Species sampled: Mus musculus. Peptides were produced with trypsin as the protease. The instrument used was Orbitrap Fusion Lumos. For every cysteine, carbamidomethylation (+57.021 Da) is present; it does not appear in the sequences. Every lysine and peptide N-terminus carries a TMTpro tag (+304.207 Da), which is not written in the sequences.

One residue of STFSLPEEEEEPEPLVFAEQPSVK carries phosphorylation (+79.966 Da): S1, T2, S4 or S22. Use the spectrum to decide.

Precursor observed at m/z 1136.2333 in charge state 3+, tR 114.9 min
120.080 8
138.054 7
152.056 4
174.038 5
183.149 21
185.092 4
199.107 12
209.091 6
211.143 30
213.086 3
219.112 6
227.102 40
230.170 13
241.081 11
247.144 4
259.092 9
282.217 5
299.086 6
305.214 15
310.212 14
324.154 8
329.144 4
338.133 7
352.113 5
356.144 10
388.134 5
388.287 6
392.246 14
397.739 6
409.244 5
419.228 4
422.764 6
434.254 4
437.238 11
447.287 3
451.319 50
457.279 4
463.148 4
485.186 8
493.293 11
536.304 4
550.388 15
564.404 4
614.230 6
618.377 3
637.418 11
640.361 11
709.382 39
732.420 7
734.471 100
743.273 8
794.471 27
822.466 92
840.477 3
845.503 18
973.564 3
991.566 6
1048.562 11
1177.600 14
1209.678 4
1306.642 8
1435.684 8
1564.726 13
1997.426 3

The site is S4: STFS[Phospho]LPEEEEEPEPLVFAEQPSVK. Supporting ion data: b2 at 493.293 and b3 at 640.361. Fit: S4, not T2. b1 at 392.246, b2 at 493.293 and b3 at 640.361: consistent with S4, not with S1. What is seen for y3 at 637.418, y4 at 734.471 and y6 at 991.566 fits S4 and does not fit S22.

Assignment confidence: 0.99
Ions assigned:
mz,ion
120.080,immonium F
183.149,internal-LP-28
185.092,internal-PS
199.107,internal-PE-28
209.091,internal-PE-18
211.143,internal-LP
219.112,internal-FA
227.102,internal-PE
241.081,internal-EE-18
247.144,internal-VF
259.092,internal-EE
305.214,cleaved tag
310.212,y3-18^2
324.154,internal-PEP
329.144,internal-AEQ
338.133,internal-PEE-18
356.144,internal-PEE
388.134,internal-EEE
392.246,b1
422.764,y5-18^2
437.238,internal-PEPL
451.319,y1
457.279,internal-PLVF
485.186,internal-PEEE
493.293,b2
536.304,internal-PEPLV
550.388,y2
614.230,internal-PEEEE
637.418,y3
640.361,b3
709.382,b4-98
734.471,y4
743.273,internal-PEEEEE
822.466,b5-98
845.503,y5-17
973.564,y6-18
991.566,y6
1048.562,b7-98
1177.600,b8-98
1209.678,y8
1306.642,b9-98
1435.684,b10-98
1564.726,b11-98